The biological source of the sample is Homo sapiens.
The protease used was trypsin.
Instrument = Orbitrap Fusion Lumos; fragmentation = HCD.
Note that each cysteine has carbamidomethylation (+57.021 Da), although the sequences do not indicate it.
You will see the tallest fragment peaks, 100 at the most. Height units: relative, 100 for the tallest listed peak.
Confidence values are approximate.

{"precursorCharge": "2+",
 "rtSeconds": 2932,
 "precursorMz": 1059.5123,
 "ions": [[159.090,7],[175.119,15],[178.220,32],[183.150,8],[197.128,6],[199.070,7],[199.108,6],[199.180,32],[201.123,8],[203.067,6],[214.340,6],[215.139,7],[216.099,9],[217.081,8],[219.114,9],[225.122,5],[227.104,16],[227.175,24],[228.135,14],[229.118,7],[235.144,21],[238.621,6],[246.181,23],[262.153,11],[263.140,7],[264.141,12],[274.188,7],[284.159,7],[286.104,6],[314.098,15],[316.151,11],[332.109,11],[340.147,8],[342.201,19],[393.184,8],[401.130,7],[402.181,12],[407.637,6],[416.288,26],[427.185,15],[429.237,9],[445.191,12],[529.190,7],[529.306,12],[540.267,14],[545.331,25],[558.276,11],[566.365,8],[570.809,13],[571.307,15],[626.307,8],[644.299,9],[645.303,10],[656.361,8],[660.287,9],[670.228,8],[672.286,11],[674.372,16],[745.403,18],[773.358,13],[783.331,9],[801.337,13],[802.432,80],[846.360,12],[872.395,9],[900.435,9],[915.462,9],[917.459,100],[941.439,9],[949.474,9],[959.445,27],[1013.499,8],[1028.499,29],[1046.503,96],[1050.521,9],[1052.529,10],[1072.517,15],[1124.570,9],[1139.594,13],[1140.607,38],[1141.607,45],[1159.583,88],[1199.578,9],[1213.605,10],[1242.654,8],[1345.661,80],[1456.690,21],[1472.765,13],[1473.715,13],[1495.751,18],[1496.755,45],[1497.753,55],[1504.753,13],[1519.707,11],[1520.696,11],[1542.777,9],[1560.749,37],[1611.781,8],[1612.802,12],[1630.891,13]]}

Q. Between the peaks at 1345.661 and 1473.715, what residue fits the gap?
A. Gap 128.054: glutamine (Q), residue mass 128.059.

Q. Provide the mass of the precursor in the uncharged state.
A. First m/z − 1.00728, then × 2: 2117.010 Da.

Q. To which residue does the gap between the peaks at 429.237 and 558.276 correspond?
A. Between the peaks lies a gap of 129.039, matching glutamate (E), for which the residue mass is 129.043.

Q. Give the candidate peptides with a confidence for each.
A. LLDSESQWLEN(deam)GAEEGIVK
Certainty: 0.99

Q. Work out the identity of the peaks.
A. y(2) (246.181); y(4) (416.288); y(5) (545.331); y(6) (674.372); y(7) (745.403); y(8) (802.432); y(9) (917.459); y(10) (1046.503); y(11) (1159.583); y(12) (1345.661); y(13) (1473.715); y(14) (1560.749); b(2) (227.175); b(3) (342.201); b(4) (429.237); b(5) (558.276); b(6) (645.303); b(7) (773.358); b(8) (959.445); b(9) (1072.517); y(6)-H2O (656.361); y(9)-NH3 (900.435); y(10)-H2O (1028.499); y(13)-NH3 (1456.690); b(5)-H2O (540.267); b(8)-H2O (941.439); a(2) (199.180); p-H2O(2+) (1050.521); int. SE-H2O (199.070); int. LD-CO (201.123); int. DS (203.067); int. SQ (216.099); int. SE (217.081); int. LD (229.118); int. DSE-H2O (314.098); int. LDS (316.151); int. DSE (332.109); int. LDSE (445.191); imm(W) (159.090)

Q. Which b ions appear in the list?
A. b2, b3, b4, b5, b6, b7, b8 and b9.

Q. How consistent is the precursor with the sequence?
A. The calculated value is m/z 1059.5155, and the resulting error is -3.0 ppm.

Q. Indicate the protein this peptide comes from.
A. Palmitoyltransferase ZDHHC20 (ZDHHC20, Q5W0Z9), residues 334 to 352.

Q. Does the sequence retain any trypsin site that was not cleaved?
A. No site was missed.